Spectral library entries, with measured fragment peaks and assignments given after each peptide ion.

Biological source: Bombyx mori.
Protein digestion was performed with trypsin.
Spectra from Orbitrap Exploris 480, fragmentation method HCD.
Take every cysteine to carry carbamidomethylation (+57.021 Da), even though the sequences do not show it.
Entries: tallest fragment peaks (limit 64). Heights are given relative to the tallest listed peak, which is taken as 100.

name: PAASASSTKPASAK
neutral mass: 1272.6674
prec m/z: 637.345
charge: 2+
mass/charge  rel_int  Ion
141.103  69  a2
143.083  4  AA internal
147.114  14  y1
159.077  6  AS internal
169.098  100  b2
171.150  3
175.121  5
186.125  4
212.104  6  AAS-H2O internal
212.141  4  a3
218.151  8  y2
230.117  5  AAS internal
230.152  5  TK internal
238.120  5  PAS-H2O internal
240.136  63  b3
256.131  7  PAS internal
282.147  3
283.144  4
299.174  6  a4
305.184  11  y3
309.158  27  b4-H2O
317.146  3  ASAS internal
327.169  32  b4
370.213  7  a5
376.224  3  y4
380.196  12  b5-H2O
396.192  3
398.210  10  b5
438.748  3  y9^2+
439.242  3
455.265  9  y5-H2O
467.229  4  b6-H2O
469.208  4
473.189  3
473.275  70  y5
485.236  7  b6
517.781  9  y11^2+
544.291  4  y12-H2O^2+
553.301  14  y12^2+
562.286  3
572.305  3
574.285  2
579.815  3  y13-H2O^2+
588.819  12  y13^2+
601.371  11  y6
628.340  8  precursor-H2O^2+
702.418  12  y7
730.386  5
771.438  3  y8-H2O
789.453  25  y8
801.419  7  b9
802.413  3
858.474  4  y9-H2O
876.485  50  y9
888.445  3
947.523  35  y10
969.494  3
1016.552  3  y11-H2O
1034.554  43  y11
1034.827  3
1087.584  6  y12-H2O
1105.592  43  y12
1127.580  4  b13
1176.634  21  y13
Confidence: 99%

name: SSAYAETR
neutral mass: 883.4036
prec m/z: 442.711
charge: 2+
mass/charge  rel_int  Ion
101.072  3
102.056  23  immonium E
110.072  13
112.087  4  immonium R-NH3
116.071  3
129.067  24
129.103  10
130.087  4
131.082  14  SA-CO internal
133.062  3
136.077  64  immonium Y
143.121  3
147.077  63  a2
147.113  10
155.119  4
157.062  52  b2-H2O
158.067  3  b2-H2O M+1
158.093  7  y1-NH3
159.078  8  SA internal
159.114  4
166.062  3
171.114  4
175.073  36  b2
175.120  29  y1
180.103  20
183.078  9  AE-H2O internal
183.114  7
200.105  4
201.088  4  AE internal
207.114  32  AY-CO internal
228.100  52  b3-H2O
235.110  16  AY internal
244.101  3
246.110  9  b3
251.151  4
253.094  5
259.142  13  y2-NH3
260.199  6
261.130  3
265.121  3
272.199  11
276.169  59  y2
290.150  3
306.147  4  AYA internal
320.162  4  y5^2+
329.119  3
364.152  3  YAE internal
370.172  3
381.180  2
387.202  3  y3-H2O
388.187  4  y3-NH3
405.212  22  y3
406.221  2
424.217  4
459.224  4  y4-NH3
476.249  94  y4
550.231  2
622.293  5  y5-NH3
639.314  100  y5
710.352  81  y6
776.285  3
779.375  4  y7-H2O
797.384  10  y7
807.368  3
Confidence: 99%

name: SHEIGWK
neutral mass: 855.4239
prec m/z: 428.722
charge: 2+
mass/charge  rel_int  Ion
101.072  17
110.072  56  immonium H
120.082  29
129.103  89  y1-H2O
130.068  7
130.087  65  y1-NH3
136.077  100
147.114  95  y1
149.046  8
157.098  9
159.093  31  immonium W
166.062  8
167.095  7
169.135  16
175.120  13
182.130  17
183.114  51
187.110  9
197.105  16  a2
197.130  15
200.141  29
208.073  15
210.125  9
211.108  8
223.182  8
225.100  66  b2
230.152  9
235.145  38
246.183  26
271.147  15
271.191  20
284.163  15
294.151  22
296.199  14
297.158  8
298.143  8
333.197  7  y2
341.020  14
343.237  8
345.253  17
354.143  28  b3
359.031  42
383.232  17
385.206  22  y6^2+
390.218  15  y3
407.235  13
419.268  16
444.320  10
465.212  7
482.300  7
493.281  24
494.277  8
503.302  11  y4
524.249  11  b5
529.338  21
541.374  22
542.263  7
592.351  24
593.341  25
614.335  8  y5-H2O
628.409  32
632.345  21  y5
692.410  9
756.408  7
Confidence: 99%